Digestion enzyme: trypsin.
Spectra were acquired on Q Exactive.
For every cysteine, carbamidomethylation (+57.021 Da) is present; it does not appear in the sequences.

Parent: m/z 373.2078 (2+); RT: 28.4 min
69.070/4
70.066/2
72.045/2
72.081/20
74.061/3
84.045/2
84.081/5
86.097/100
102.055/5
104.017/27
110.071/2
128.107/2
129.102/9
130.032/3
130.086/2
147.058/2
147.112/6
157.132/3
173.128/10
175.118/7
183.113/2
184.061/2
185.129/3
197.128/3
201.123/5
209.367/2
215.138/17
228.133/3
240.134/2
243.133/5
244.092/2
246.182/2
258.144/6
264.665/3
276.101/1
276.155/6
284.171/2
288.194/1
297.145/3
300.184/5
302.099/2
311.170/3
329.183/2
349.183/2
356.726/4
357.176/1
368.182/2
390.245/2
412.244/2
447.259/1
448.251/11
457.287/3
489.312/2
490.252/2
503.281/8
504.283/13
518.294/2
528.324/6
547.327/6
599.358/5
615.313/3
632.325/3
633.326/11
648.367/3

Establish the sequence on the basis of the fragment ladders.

Precursor neutral mass is 744.401 Da (m/z 373.2078, charge state 2+).

y series (read from the C-terminus; start 19.018, water plus a proton):
y1 147.112: +128.094 = K
y2 276.155: +129.043 = E
y? 503.281: +227.126 = a gap (could be A + R, or L/I + N, or Q + V, in either order)
y? 632.325: +129.044 = E
Subtract the last y ion from the whole peptide (MH+): 113.08 = L/I

Start at 1.007 (a proton) and follow the b series from the N-terminus:
b2 243.133: +242.126 = a gap (could be E + L/I, or K + N, in either order)
b? 357.176: +114.043 = tentatively N, or G + G
Remaining mass between the last b ion and MH+ - H2O: 370.22 = a gap, left open

Across the two ladders, b 357.176 to the complement of y 276.155: 113.08 = L/I

Putting the steps together: LE<114.043>LEK. This is not a full sequence. Mass does not tell L from I, so L stands for either.

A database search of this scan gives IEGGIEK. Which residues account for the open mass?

114.043 Da is GG, whose residues add up to 114.043.
Total: 744.402 Da calculated, 744.401 Da from the precursor.

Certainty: near certain, 98%
Peak identities: immonium E-H2O (84.05), immonium K-NH3 (84.08), immonium L/I (86.10), immonium E (102.06), y1-H2O (129.10), y1-NH3 (130.09), y1 (147.11), a2 (215.14), internal-GGI (228.13), b2 (243.13), internal-EGG (244.09), y2-H2O (258.14), y2 (276.16), a4 (329.18), b4 (357.18), y5 (503.28), y6 (632.33)